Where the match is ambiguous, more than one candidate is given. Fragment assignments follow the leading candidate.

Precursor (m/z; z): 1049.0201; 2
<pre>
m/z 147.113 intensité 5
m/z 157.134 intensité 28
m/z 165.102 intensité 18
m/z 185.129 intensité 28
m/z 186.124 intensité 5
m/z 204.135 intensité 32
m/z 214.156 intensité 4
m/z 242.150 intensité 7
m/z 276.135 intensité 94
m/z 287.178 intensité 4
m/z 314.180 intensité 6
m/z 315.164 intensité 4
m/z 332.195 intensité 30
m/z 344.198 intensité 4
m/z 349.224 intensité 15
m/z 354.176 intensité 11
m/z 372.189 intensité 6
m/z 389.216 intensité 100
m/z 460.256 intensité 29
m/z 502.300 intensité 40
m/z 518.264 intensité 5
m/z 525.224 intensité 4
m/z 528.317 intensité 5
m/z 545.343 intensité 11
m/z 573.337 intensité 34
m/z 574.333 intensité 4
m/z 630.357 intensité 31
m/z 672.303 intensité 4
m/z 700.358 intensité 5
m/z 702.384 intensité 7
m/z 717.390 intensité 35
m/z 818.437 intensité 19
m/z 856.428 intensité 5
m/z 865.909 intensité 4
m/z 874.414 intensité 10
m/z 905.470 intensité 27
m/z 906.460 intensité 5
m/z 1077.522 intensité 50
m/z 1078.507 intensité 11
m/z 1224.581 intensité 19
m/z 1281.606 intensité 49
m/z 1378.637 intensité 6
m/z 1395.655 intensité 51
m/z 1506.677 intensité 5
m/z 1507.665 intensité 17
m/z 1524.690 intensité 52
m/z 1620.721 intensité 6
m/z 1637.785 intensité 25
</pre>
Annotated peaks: y4 389.216, FQ internal 276.135, b14 1524.690, y14 1395.655, y11 1077.522, y13 1281.606, y5 502.300, y8 717.390, b5 573.337, y2 204.135, y7 630.357, b3 332.195, b4 460.256, b2 185.129, a2 157.134, y10 905.470, y16 1637.785, y9 818.437, y12 1224.581, b14-NH3 1507.665, a5 545.343, y17-H2O^2 874.414, b6 702.384, QL internal 242.150, y4-NH3 372.189, y14-NH3 1378.637, y3-H2O 314.180, b14-H2O 1506.677, FQLE internal 518.264, b8-NH3 856.428, y2-H2O 186.124, y1 147.113, y8-NH3 700.358, QL-CO internal 214.156, y3-NH3 315.164
Sequence: AIFQLENGFD(cam)STSGALGQGK
How sure: fair
Lower-ranked matches: none
Precursor neutral mass: 2096.026 Da

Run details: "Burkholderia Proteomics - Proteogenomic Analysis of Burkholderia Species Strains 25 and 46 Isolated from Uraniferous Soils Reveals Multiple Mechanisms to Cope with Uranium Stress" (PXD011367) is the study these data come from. The sample is from Burkholderia sp. H5.7(2011). Sample details: strain: SRS-46; genome: SAMN08567954; material: cells; treatment: untreated (no uranium); dose: 0 µM uranium; time: 1 day; medium: 4 M medium with 0.04% yeast extract. Protein cleavage by trypsin. Mass spectrometer used: Q Exactive.